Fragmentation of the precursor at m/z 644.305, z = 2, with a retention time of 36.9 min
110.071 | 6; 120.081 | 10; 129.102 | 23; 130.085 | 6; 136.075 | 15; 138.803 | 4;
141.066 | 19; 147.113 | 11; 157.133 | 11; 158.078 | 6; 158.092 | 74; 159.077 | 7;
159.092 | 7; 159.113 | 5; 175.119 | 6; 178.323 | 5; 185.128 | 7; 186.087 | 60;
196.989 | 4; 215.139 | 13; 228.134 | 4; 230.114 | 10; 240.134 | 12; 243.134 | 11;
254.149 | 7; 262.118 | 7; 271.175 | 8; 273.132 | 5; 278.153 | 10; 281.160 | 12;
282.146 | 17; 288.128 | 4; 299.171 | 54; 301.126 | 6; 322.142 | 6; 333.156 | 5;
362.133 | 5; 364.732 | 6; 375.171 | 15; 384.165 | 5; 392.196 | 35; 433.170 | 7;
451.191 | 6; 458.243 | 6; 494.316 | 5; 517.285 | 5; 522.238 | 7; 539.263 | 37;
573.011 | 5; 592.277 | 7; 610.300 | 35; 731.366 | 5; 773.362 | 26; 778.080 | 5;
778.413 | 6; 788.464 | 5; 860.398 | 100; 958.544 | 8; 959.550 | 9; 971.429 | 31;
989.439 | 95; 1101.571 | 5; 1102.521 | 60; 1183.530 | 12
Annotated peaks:
Imm-F	120.081
y1-H2O	129.102
y1-NH3	130.085
Imm-Y	136.075
y1	147.113
AL-CO internal	157.133
a2	158.092
AL internal	185.128
b2	186.087
LE-CO internal	215.139
LE internal	243.134
FN internal	262.118
a3	271.175
y2	278.153
b3-H2O	281.160
b3-NH3	282.146
b3	299.171
AFN internal	333.156
y3-NH3	375.171
y3	392.196
y4-NH3	522.238
y4	539.263
y5	610.300
y6	773.362
y7	860.398
y8-H2O	971.429
y8	989.439
y9	1102.521
Candidates, best first: {"NALESYAFNMK": "99%"}
Matched intensity: 77% | Bonds covered: 9 of 10 | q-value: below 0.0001 | Precursor neutral mass: 1286.595 Da | Residues whose order the peaks leave open: N1-A2

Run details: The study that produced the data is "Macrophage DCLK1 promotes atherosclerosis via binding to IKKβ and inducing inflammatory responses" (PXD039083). The sample material stems from Homo sapiens. Sample details: strain: HEK293T; material: cell lysate immunoprecipitate; genotype: Flag-DCLK1 overexpression; extract: co-immunoprecipitation. The enzyme used for digestion was trypsin. The instrument was Q Exactive Plus, and the fragmentation method was HCD.